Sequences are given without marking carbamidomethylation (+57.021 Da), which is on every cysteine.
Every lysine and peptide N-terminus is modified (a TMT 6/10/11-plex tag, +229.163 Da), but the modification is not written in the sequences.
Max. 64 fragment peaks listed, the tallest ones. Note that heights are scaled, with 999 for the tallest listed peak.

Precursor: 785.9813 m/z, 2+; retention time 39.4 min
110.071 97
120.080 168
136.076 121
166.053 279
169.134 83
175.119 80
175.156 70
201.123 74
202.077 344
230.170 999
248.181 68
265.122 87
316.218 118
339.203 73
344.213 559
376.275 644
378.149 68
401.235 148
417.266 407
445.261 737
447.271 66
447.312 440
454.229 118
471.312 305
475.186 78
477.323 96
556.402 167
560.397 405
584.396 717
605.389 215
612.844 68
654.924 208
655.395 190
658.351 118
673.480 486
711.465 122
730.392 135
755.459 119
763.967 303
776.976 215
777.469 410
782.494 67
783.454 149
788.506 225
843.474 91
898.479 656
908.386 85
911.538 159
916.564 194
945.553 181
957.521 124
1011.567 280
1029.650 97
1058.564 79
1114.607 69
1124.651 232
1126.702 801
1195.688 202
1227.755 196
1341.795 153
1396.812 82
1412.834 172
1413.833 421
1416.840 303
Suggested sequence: NTPLQDILAK
Assignment confidence: 0.99
Modifications: only the fixed ones | Elemental formula: C65[13C]8H125N15[15N]2O20 | Error: -1.0 ppm | Cleavages seen: 9 of 9 | Observed mass: 1569.948 Da
Assignments:
110.071 97 ?
120.080 168 ?
136.076 121 ?
166.053 279 ?
169.134 83 ?
175.119 80 ?
175.156 70 ?
201.123 74 ?
202.077 344 ?
230.170 999 whole tag
248.181 68 ?
265.122 87 ?
316.218 118 a1
339.203 73 int PLQ
344.213 559 b1
376.275 644 y1
378.149 68 ?
401.235 148 ?
417.266 407 a2
445.261 737 b2
447.271 66 ?
447.312 440 y2
454.229 118 int PLQD
471.312 305 ?
475.186 78 ?
477.323 96 ?
556.402 167 ?
560.397 405 y3
584.396 717 ?
605.389 215 ?
612.844 68 ?
654.924 208 ?
655.395 190 b4
658.351 118 ?
673.480 486 y4
711.465 122 ?
730.392 135 ?
755.459 119 a5
763.967 303 ?
776.976 215 prec-H2O 2+
777.469 410 prec-NH3 2+
782.494 67 ?
783.454 149 b5
788.506 225 y5
843.474 91 ?
898.479 656 b6
908.386 85 ?
911.538 159 ?
916.564 194 y6
945.553 181 ?
957.521 124 ?
1011.567 280 b7
1029.650 97 y7
1058.564 79 ?
1114.607 69 ?
1124.651 232 b8
1126.702 801 y8
1195.688 202 b9
1227.755 196 y9
1341.795 153 ?
1396.812 82 ?
1412.834 172 ?
1413.833 421 ?
1416.840 303 ?

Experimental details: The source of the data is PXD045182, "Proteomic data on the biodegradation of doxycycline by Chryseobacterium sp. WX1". Sampled organism(s): Chryseobacterium sp. P567. Sample details: strain: WX1; material: cells; time: 24 h; medium: doxycycline degradation medium. Proteolytic enzyme: trypsin. The mass spectrometer used was Orbitrap Exploris 480, with HCD as the fragmentation method.